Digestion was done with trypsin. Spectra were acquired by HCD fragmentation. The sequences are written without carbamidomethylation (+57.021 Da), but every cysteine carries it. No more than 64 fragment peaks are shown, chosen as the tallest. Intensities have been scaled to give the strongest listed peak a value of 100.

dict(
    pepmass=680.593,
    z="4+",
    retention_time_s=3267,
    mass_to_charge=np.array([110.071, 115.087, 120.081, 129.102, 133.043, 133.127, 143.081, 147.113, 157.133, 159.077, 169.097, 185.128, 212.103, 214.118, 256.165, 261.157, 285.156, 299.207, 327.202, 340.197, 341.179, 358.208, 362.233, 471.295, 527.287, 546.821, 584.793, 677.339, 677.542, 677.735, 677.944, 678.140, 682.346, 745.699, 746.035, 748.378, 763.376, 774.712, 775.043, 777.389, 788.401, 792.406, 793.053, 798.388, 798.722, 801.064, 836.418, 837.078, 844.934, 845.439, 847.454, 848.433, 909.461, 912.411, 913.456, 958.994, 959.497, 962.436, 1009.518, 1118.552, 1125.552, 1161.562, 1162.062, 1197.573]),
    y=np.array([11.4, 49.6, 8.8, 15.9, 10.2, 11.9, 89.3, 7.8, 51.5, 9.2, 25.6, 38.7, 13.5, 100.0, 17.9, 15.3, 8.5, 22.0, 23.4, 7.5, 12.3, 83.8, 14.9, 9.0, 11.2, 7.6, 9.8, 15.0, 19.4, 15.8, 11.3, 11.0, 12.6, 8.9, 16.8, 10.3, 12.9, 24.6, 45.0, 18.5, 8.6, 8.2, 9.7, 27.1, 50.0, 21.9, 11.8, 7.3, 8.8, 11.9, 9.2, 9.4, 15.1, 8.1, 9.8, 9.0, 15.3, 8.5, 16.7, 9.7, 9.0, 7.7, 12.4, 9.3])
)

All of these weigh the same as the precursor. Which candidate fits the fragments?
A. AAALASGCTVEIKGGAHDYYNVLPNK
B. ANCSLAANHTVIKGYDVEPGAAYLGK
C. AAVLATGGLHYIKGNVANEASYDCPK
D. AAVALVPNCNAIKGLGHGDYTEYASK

Best fit: A

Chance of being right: 99%
Fragment matches: 110.071 immonium H; 115.087 a2; 129.102 y1-H2O; 133.043 immonium C(cam); 143.081 b2; 147.113 y1; 157.133 int AL-CO; 159.077 int AS; 185.128 int AL; 212.103 int PN; 214.118 b3; 256.165 int AAL; 261.157 y2; 299.207 a4; 327.202 b4; 340.197 y3-H2O; 341.179 y3-NH3; 358.208 y3; 471.295 y4; 745.699 y20+++; 746.035 y20+++ isotope; 774.712 y21+++; 775.043 y21+++ isotope; 788.401 y14++; 798.388 y22+++; 798.722 y22+++ isotope; 836.418 y15-NH3++; 844.934 y15++; 845.439 y15++ isotope; 909.461 y16++; 958.994 y17++; 959.497 y17++ isotope; 1009.518 y18++; 1125.552 y9; 1161.562 y21++; 1162.062 y21++ isotope